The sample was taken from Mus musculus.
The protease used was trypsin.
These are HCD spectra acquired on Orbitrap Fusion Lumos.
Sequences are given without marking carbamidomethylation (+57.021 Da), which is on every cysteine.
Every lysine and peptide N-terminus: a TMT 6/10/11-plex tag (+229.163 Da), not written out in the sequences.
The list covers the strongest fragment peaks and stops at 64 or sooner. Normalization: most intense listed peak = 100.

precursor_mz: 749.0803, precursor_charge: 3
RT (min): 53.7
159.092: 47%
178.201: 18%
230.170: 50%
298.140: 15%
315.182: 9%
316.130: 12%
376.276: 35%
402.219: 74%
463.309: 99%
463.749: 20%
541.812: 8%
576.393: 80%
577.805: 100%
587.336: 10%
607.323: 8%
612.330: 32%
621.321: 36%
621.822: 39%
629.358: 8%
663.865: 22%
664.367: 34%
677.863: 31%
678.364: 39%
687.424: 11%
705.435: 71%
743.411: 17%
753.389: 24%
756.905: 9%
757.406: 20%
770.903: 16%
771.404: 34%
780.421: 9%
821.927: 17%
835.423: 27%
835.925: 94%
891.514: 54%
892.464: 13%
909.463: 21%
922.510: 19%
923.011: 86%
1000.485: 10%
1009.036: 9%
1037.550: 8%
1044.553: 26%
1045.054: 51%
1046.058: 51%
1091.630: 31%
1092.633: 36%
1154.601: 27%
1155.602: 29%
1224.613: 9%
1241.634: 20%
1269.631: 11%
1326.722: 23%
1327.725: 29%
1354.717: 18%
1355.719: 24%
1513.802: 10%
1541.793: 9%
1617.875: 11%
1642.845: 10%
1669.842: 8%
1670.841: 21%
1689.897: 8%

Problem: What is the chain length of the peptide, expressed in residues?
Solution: Residues: 16.

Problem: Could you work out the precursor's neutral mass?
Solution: It comes to 2244.219 Da, via (m/z − 1.00728) × 3.

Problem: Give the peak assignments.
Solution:
159.092: Imm-W
230.170: whole tag
298.140: internal PAE
315.182: b4++
316.130: internal WE
376.276: y1
402.219: b2
463.309: y2
463.749: b7++
576.393: y3
577.805: b9++
612.330: b4-NH3
621.321: b10++
621.822: b10++ isotope
629.358: b4
677.863: b11++
678.364: b11++ isotope
687.424: y4-H2O
705.435: y4
743.411: p-NH3+++
770.903: b12++
780.421: b6-NH3
835.423: b13++
891.514: y5
909.463: b7-NH3
922.510: y14++
1091.630: y7
1092.633: y7 isotope
1154.601: b9
1155.602: b9 isotope
1224.613: b10-NH3
1241.634: b10
1326.722: a11
1327.725: a11 isotope
1354.717: b11
1355.719: b11 isotope
1669.842: b13

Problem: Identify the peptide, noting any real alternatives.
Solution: {"GDARPAEIDSLWEISK": "99%"}

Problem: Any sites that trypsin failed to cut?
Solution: None.

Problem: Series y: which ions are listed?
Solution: y1, y2, y3, y4, y5, y7 and y14.